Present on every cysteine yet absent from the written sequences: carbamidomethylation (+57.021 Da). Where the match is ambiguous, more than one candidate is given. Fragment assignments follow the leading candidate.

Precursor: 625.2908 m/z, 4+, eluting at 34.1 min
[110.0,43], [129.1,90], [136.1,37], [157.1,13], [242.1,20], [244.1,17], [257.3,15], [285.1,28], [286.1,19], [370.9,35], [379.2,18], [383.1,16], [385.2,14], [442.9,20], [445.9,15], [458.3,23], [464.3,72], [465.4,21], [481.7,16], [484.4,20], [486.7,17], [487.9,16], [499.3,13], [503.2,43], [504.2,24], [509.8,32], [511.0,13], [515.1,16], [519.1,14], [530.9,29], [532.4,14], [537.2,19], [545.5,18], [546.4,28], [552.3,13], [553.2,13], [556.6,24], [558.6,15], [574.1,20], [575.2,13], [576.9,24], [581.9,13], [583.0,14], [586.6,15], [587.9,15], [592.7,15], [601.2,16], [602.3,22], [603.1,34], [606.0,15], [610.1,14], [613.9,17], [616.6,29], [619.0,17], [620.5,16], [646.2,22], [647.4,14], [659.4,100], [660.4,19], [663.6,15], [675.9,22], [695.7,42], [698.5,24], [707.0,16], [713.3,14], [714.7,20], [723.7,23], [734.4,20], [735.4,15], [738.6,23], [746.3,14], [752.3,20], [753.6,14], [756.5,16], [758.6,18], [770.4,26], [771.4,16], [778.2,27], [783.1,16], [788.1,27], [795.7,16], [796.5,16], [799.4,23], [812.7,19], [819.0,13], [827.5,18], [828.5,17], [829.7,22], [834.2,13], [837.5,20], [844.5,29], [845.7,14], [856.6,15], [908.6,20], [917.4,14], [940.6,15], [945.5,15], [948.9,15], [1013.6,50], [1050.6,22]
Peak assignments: 503.2 = y4, 602.3 = y5 +V, 659.4 = y6 +G, 844.5 = y8 +GQ, 945.5 = y9 +T, 285.1 = b2 +HF, 484.4 = b5 +GAA, 445.9 = b8 2+ +YKD, 695.7 = b12 2+, 464.3 = b12 3+, 856.6 = b15 2+ +YTG, 948.9 = b17 2+ +QG, 129.1 = y1-H2O, 257.3 = a2, 110.0 = immonium H, 136.1 = immonium Y, 660.4 = y6 M+1, 845.7 = y8 M+1
Rank 1: HFGAAYKDM[Oxidation]HTDYTGQGVDQLK
Certainty: almost certain, 99%
Calculated monoisotopic mass: 2497.1332 Da | Explained intensity: 29% | Protein match: Bifunctional dihydrofolate reductase-thymidylate synthase (Q07422) | Position in protein: 435-456 | Order not shown by the fragments: H1-F2, G3-A5, Y6-D8, M9-D12, D19-K22

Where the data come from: The sample was prepared from Toxoplasma gondii. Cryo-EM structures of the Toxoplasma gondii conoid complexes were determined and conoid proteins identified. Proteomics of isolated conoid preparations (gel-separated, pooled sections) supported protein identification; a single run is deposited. The protease here was trypsin. Note that the instrument was Orbitrap Eclipse. Fragment m/z values are accurate only to about 0.5.